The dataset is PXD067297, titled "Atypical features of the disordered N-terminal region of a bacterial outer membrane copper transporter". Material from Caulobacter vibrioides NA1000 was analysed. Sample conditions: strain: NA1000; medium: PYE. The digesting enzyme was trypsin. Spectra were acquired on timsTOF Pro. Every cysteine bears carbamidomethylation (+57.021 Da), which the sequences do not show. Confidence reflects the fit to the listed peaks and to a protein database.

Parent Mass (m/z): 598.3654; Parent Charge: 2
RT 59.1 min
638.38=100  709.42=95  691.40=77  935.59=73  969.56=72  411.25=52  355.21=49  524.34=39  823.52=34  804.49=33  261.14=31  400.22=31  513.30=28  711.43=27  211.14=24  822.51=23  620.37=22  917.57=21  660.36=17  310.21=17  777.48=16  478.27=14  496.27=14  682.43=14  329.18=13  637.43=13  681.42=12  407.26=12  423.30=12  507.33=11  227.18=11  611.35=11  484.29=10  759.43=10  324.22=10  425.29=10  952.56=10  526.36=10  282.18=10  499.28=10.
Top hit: LIPLVTLNALE (99%)
Modified residues: none
Molecular formula: C56H98N12O16
Mass error: -5.1 ppm
Backbone bonds with an ion: 5 of 10
Species: Caulobacter vibrioides
Neutral mass: 1194.716 Da
Peptide ends: one end was not made by the enzyme
Labelled peaks: 227.18 (b2), 261.14 (y2), 310.21 (int(PLV)), 400.22 (int(TLNA)), 423.30 (int(IPLV)), 524.34 (int(PLVTL)), 637.43 (b6), 638.38 (int(PLVTLN)), 660.36 (y6), 759.43 (y7), 917.57 (b9-18), 935.59 (b9), 969.56 (y9)